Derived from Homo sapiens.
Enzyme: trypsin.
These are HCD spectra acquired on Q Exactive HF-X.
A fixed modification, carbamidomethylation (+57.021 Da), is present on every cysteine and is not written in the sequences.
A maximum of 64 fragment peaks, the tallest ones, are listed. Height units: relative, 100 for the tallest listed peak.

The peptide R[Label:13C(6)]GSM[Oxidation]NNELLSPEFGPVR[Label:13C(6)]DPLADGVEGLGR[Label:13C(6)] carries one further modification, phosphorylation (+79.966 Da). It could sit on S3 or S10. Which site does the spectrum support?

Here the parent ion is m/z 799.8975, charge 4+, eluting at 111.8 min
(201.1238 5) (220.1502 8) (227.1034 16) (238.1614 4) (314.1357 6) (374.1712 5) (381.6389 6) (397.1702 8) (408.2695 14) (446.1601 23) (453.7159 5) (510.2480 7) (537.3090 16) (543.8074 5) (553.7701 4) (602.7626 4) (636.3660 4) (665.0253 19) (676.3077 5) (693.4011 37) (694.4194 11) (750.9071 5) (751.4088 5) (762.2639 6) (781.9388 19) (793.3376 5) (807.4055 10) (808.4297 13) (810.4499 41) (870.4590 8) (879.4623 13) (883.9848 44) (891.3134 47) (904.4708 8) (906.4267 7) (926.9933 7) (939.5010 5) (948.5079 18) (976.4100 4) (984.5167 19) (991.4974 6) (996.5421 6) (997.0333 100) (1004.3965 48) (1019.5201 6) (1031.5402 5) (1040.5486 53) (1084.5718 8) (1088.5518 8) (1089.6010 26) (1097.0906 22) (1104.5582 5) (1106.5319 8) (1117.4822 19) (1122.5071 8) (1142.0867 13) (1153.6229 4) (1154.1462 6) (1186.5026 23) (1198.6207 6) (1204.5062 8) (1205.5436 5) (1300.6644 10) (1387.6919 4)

The answer is S3, corresponding to R[Label:13C(6)]GS[Phospho]M[Oxidation]NNELLSPEFGPVR[Label:13C(6)]DPLADGVEGLGR[Label:13C(6)]. With the modification on S3 there is a fit to b7 at 891.3134, b8 at 1004.3965 and y20 2+ at 1040.5486; with it on S10 there is not.

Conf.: firm, 99%
Assigned peaks: {"y19 2+": 997.0333, "y20 2+": 1040.5486, "b8": 1004.3965, "b7": 891.3134, "y17 2+": 883.9848, "y16 2+": 810.4499, "y7": 693.4011, "y11": 1089.6010, "b7 2+": 446.1601, "b10-H2O": 1186.5026, "y21 2+": 1097.0906, "b9": 1117.4822, "y19 3+": 665.0253, "y15 2+": 781.9388, "y18 2+": 948.5079, "y5": 537.3090, "internal PE": 227.1034, "y4": 408.2695, "y8": 808.4297, "y9": 879.4623, "b2": 220.1502, "b10": 1204.5062, "b7-H3PO4 2+": 397.1702, "b10-H3PO4": 1106.5319, "b8-H3PO4": 906.4267, "b6": 762.2639, "internal SPE": 314.1357, "b6 2+": 381.6389, "b7-H3PO4": 793.3376, "y18-H2O 2+": 939.5010, "internal LS": 201.1238, "internal PEF": 374.1712, "y20-H2O 2+": 1031.5402, "b8-H3PO4 2+": 453.7159, "b10 2+": 602.7626, "y22 2+": 1153.6229, "y2": 238.1614, "b10-H3PO4 2+": 553.7701}